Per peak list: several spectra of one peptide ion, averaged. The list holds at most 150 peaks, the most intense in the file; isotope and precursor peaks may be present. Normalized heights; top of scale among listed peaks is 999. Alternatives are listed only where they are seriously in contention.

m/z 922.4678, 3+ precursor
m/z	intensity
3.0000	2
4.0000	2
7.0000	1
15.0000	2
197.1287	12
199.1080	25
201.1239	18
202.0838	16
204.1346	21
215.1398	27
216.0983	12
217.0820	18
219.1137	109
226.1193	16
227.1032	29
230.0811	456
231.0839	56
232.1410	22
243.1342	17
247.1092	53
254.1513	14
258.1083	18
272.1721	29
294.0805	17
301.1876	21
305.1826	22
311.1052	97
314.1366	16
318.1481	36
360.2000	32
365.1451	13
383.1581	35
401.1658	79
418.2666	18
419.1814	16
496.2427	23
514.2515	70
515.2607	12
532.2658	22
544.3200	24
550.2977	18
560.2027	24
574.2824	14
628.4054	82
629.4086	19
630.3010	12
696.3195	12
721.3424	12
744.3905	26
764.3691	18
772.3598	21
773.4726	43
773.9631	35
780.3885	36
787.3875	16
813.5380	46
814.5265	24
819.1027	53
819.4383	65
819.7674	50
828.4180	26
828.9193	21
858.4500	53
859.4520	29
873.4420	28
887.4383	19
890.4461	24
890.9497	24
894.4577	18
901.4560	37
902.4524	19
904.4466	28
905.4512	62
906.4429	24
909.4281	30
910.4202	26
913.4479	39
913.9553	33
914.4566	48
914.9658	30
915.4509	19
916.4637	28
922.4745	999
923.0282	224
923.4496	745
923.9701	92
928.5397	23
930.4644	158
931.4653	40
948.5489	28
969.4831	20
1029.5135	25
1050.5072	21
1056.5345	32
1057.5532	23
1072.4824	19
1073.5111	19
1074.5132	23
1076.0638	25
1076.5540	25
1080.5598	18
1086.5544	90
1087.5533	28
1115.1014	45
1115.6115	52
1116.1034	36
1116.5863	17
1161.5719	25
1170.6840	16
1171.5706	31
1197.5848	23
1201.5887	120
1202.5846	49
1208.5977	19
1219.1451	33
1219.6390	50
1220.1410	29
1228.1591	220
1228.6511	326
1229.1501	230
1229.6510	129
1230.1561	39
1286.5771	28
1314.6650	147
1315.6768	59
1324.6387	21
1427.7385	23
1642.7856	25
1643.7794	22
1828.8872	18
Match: YM[Oxidation]PESMDIVHYVDKLDGKPLLTGK (0.90)
Modifications: oxidation on M2
Calculated monoisotopic mass: 2764.3816 Da
Matched intensity: 39%
Source protein: Glutaredoxin 2 (grxB, P0AC59)
Position in protein: 58-81
Organism: Escherichia coli
Order taken from the database: Y1-M2, P3-E4, S5-D7, I8-H10, Y11-L15, G17-K18, P19-L20, G23-K24
Labelled peaks: y_4-NH3²⁺ at 201.1239, y_2 at 204.1346, b_2-CH4SO at 247.1092, y_3 at 305.1826, b_2 at 311.1052, y_4 at 418.2666, y_6 at 628.4054, y_6 isotope at 629.4086, y_14²⁺ at 773.9631, y_8 at 813.5380, y_22³⁺ at 819.1027, y_22³⁺ isotope at 819.4383, y_22³⁺ 2nd isotope at 819.7674, b_15-H2O²⁺ at 910.4202, p-H2O³⁺ at 916.4637, p³⁺ at 922.4745, y_9 at 928.5397, y_17²⁺ at 948.5489, y_20²⁺ at 1115.1014, y_20²⁺ isotope at 1115.6115, y_20²⁺ 2nd isotope at 1116.1034, y_20²⁺ 3rd isotope at 1116.5863, y_22-H2O²⁺ at 1219.1451, y_22-H2O²⁺ isotope at 1219.6390, y_22-H2O²⁺ 2nd isotope at 1220.1410, y_22²⁺ at 1228.1591, y_22²⁺ isotope at 1228.6511, y_22²⁺ 2nd isotope at 1229.1501, y_22²⁺ 3rd isotope at 1229.6510

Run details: Biological source: Escherichia coli. Fragmentation by HCD.